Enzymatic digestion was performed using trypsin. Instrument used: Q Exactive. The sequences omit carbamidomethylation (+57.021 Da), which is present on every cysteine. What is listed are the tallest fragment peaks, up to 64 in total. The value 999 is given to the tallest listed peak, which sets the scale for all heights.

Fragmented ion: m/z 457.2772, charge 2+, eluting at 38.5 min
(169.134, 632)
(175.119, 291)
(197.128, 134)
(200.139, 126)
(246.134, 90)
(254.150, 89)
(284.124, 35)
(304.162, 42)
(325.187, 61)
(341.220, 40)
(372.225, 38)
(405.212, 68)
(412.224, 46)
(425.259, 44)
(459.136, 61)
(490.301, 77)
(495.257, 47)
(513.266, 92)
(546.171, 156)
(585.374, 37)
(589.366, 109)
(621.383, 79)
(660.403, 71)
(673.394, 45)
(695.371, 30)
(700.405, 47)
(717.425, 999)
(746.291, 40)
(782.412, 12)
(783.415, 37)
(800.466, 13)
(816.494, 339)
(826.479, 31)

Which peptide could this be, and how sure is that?
PVGAVTTLR
Confidence: confident
Lower-ranked matches: none close

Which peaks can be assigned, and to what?
175.119 is y1, 490.301 is y4, 589.366 is y5, 660.403 is y6, 717.425 is y7, 816.494 is y8, 197.128 is b2, 254.150 is b3, 325.187 is b4, 372.225 is y3-NH3, 700.405 is y7-NH3, 169.134 is a2

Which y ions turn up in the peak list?
y1, y4, y5, y6, y7 and y8.